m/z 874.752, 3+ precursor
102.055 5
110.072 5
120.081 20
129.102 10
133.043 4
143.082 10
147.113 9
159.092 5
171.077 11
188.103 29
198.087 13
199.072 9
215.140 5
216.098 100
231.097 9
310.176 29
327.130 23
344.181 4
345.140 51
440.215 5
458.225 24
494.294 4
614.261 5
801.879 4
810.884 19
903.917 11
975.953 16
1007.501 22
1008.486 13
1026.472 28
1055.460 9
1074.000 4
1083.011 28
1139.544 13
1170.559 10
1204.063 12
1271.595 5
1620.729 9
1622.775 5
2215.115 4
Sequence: NTEILTGSWPDHTYPEGTEAIYK (0.99)
PTMs: none
Chemical formula: C118H172N28O40
Intensity explained: 87%
Backbone bonds with an ion: 13 of 22
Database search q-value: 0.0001
Residues the ladder does not order: N1-T2, G7-S8, P10-H12, P15-E19, A20-I21
Annotation: immonium E at 102.055, immonium H at 110.072, y(1)-H2O at 129.102, y(1) at 147.113, immonium W at 159.092, a(2) at 188.103, b(2)-H2O at 198.087, b(2)-NH3 at 199.072, internal LT at 215.140, b(2) at 216.098, internal TE at 231.097, y(2) at 310.176, b(3)-H2O at 327.130, internal TEI at 344.181, b(3) at 345.140, b(4)-H2O at 440.215, b(4) at 458.225, y(4) at 494.294, y(14)-H2O++ at 801.879, y(14)++ at 810.884, y(15)++ at 903.917, y(17)++ at 975.953, y(9) at 1007.501, y(18)++ at 1026.472, y(19)-H2O++ at 1074.000, y(19)++ at 1083.011, y(20)++ at 1139.544, y(10) at 1170.559, y(21)++ at 1204.063, y(11) at 1271.595, y(14) at 1620.729

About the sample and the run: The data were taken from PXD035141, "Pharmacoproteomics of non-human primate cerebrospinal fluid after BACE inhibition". Species of origin: Macaca mulatta. Peptides were produced with trypsin as the protease. Spectra were acquired by HCD fragmentation; the instrument was Q Exactive.